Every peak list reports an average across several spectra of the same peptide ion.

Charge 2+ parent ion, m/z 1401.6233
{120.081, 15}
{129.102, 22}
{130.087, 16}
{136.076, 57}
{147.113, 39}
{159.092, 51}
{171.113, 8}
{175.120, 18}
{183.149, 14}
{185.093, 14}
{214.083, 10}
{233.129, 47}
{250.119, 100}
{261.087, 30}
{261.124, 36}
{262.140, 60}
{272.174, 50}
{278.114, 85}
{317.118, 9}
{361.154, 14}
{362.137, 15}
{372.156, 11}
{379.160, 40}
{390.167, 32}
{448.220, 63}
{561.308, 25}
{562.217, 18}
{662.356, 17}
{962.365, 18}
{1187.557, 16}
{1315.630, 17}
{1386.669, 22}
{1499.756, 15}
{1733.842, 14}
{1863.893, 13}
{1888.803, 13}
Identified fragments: 147.113 [y1+ +K], 262.140 [y2+ +D], 448.220 [y3+ +W], 561.308 [y4+ +L], 662.356 [y5+ +T], 1187.557 [y10+], 1315.630 [y12+ +GA], 1386.669 [y13+ +A], 1499.756 [y14+ +L], 1733.842 [y16+ +SF], 278.114 [b2+ +NY], 379.160 [b3+ +T], 129.102 [y1-H2O+], 130.087 [y1-NH3+], 261.087 [b2-NH3+], 361.154 [b3-H2O+], 362.137 [b3-NH3+], 250.119 [a2+], 233.129 [internal PY-CO], 261.124 [internal PY], 372.156 [internal PYE-H2O], 390.167 [internal PYE], 562.217 [internal PYEGD], 120.081 [immonium F], 136.076 [immonium Y], 159.092 [immonium W]
Peptide matches:
* NYTPYEGDESFLAGATEATTTLWDK plus a sodium ion in place of a proton (+21.982 Da), site not determined - 99%
Taxon: Escherichia coli

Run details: The analysed material came from Escherichia coli. Fragmentation was carried out by HCD.